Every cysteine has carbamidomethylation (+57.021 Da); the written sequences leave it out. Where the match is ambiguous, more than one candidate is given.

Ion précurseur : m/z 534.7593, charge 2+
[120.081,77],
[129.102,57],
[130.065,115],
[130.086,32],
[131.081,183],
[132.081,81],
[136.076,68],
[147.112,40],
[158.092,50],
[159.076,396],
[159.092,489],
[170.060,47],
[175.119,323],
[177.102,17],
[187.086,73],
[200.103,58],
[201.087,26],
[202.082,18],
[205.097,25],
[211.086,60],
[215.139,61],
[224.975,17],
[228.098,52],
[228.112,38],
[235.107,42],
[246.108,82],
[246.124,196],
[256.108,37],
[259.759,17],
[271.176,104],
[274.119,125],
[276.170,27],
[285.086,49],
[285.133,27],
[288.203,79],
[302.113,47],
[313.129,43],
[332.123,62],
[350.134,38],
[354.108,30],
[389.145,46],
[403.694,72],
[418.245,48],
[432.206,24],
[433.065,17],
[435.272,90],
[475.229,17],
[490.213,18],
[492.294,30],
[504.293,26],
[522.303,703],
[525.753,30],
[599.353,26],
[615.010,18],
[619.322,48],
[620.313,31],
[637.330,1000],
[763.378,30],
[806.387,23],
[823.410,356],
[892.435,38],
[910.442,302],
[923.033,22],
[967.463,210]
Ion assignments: 120.081 Imm-F, 131.081 a2, 158.092 y1-NH3, 159.076 b2, 159.092 Imm-W, 175.119 y1, 228.098 b3-H2O, 235.107 internal SF, 246.108 b3, 246.124 internal SW-CO, 256.108 internal SW-H2O, 271.176 y2-NH3, 274.119 internal SW, 288.203 y2, 302.113 internal WD, 332.123 internal DSF-H2O, 350.134 internal DSF, 389.145 internal SWD, 403.694 y6-NH3²⁺, 418.245 y3-NH3, 435.272 y3, 475.229 y8-H2O²⁺, 504.293 y4-H2O, 522.303 y4, 525.753 precursor-H2O²⁺, 619.322 y5-H2O, 637.330 y5, 806.387 y6-NH3, 823.410 y6, 892.435 y7-H2O, 910.442 y7, 967.463 y8
Proposed peptide: TGSWDSFLR [very high]
Molecular formula: C48H69N13O15
Calculated monoisotopic mass: 1067.5036 Da
Protein match: Guanine nucleotide-binding protein subunit beta-4 (GNB4, Q9HAV0)
Location: 329-337
Neutral mass: 1067.504 Da
Residues the ladder does not order: none

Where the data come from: Organism of origin: Homo sapiens. Experimental condition: clinical group: histologically normal; time: adult; material: monocytes; extract: basic reversed-phase peptide fractionation; method: basic reversed-phase fractionation, LTQ Orbitrap Elite; fraction: 24. Fragmentation was done with HCD.